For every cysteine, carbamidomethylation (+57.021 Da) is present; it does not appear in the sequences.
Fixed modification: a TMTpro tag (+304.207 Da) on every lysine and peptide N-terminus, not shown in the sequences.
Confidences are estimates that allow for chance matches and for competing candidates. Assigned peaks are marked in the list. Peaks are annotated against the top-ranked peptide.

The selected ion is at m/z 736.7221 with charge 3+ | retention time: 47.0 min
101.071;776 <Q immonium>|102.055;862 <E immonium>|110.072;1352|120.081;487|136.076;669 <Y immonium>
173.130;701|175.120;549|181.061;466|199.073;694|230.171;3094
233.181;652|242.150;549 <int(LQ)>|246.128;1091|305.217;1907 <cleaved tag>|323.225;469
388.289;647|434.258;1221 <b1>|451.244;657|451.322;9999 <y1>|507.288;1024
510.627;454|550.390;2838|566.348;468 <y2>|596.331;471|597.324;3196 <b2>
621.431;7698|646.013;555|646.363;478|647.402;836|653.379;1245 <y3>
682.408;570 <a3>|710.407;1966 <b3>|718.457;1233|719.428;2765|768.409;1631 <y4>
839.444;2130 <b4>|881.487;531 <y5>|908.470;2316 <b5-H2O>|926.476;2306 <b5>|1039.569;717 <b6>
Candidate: EYLESLQCLDSDK (very high, 99%)
Modified residues: only the fixed ones
Elemental formula: C83[13C]14H156N18[15N]4O33S
Monoisotopic mass: 2207.1277 Da
Precursor error: +7.6 ppm
Share of listed intensity explained: 53%
Species: Mus musculus
Neutral mass: 2207.144 Da
Order not shown by the fragments: Q7-C8

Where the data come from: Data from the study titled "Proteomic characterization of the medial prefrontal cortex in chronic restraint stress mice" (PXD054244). Organism: Mus musculus. Experimental condition: material: medial prefrontal cortex. Cleaved with trypsin. Data acquired on Orbitrap Fusion Lumos.